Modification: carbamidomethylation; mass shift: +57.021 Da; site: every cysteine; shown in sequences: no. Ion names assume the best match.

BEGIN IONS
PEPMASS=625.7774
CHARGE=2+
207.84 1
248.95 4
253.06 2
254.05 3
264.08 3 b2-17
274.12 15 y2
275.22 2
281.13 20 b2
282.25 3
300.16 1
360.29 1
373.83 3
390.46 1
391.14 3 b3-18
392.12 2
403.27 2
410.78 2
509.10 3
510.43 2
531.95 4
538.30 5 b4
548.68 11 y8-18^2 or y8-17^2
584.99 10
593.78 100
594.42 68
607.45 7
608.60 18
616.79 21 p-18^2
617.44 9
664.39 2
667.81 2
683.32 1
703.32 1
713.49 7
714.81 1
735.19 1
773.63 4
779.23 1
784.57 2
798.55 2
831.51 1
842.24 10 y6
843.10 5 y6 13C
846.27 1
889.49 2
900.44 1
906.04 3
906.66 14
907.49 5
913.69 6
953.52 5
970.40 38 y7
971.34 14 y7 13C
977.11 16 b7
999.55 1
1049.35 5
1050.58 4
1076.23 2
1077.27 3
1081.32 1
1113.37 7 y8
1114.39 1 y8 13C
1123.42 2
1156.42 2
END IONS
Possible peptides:
1. HE[Methyl]QEYM[Oxidation]EVR 0.90
PTMs: methylation on E2 and oxidation on M6 | Theoretical neutral mass: 1249.5397 Da | Error: +0.4 ppm | Bond coverage: 5 of 8 | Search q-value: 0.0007 | Protein: Transmembrane emp24 domain-containing protein 2 (TMED2, Q15363) | Residues: 146-154 | Protein's organism: Homo sapiens | Order taken from the database: Y5-E7, V8-R9

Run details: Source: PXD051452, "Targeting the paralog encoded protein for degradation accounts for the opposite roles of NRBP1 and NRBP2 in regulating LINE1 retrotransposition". Biological source: Homo sapiens. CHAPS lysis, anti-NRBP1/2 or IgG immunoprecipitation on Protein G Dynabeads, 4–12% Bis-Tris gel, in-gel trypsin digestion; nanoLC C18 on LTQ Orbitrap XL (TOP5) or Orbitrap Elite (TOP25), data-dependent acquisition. Conditions of this sample: strain: MCF-7; material: cells; extract: immunoprecipitate, in-gel trypsin digest. The sample was digested using trypsin. Fragment m/z values are accurate only to about 0.5.